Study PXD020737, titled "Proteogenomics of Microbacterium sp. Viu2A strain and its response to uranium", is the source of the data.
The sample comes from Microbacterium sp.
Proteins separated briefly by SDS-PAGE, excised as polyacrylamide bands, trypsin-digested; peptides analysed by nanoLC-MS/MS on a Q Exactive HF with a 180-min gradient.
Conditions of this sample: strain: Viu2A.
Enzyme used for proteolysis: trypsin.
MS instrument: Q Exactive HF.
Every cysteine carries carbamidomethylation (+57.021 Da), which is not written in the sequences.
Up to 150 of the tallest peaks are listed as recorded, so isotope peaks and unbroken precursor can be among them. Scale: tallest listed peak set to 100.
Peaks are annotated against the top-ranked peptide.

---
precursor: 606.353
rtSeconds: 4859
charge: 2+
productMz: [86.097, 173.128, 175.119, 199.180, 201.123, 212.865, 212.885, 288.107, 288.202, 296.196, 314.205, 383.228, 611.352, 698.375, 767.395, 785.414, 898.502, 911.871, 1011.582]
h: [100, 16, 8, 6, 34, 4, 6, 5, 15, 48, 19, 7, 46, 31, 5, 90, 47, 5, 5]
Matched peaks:
imm(L/I)	86.097
a2	173.128
y1	175.119
b2	201.123
y2	288.202
b3-H2O	296.196
b3	314.205
y5	611.352
y6	698.375
y7-H2O	767.395
y7	785.414
y8	898.502
y9	1011.582
Possible peptides:
1) LSILSSPPELR (99%)
Chemical formula: C54H94N14O17; Theoretical neutral mass: 1210.6921 Da; Backbone bonds with an ion: 7 of 10; Residues whose order the peaks leave open: L1-S2, P7-E9